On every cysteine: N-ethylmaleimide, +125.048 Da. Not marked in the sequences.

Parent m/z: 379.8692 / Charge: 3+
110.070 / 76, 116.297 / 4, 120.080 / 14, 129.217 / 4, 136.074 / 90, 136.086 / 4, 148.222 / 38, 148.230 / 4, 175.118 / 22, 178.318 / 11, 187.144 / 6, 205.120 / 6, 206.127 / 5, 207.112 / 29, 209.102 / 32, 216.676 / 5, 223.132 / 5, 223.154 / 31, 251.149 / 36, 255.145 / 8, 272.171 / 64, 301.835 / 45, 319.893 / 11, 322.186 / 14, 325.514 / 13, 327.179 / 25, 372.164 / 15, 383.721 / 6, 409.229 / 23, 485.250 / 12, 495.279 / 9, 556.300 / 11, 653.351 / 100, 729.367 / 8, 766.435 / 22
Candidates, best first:
1. YAHLPFHPR (near certain, 99%)
Modifications: none; Formula: C55H76N16O11; Calculated monoisotopic mass: 1136.5879 Da; Measured neutral mass: 1136.586 Da; Residues whose order the peaks leave open: none
Fragment assignments: y1 = 175.118; y2 = 272.171; y3 = 409.229; y3++ = 205.120; y4 = 556.300; y5 = 653.351; y5++ = 327.179; y6 = 766.435; y6++ = 383.721; y7+++ = 301.835; y8+++ = 325.514; b3 = 372.164; b4 = 485.250; b6 = 729.367; y2-NH3 = 255.145; a2 = 207.112; AH internal = 209.102; HL-CO internal = 223.154; HL internal = 251.149; AHL internal = 322.186; imm H = 110.070; imm F = 120.080; imm Y = 136.074

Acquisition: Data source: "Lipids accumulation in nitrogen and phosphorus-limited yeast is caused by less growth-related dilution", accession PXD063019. Species listed for the study: Yarrowia lipolytica and Rhodotorula toruloides. Recorded for this sample: strain: IFO0880; material: cells; method: label-free data-dependent acquisition, Orbitrap Fusion Lumos. Digestion protease: trypsin. Fragmented by HCD.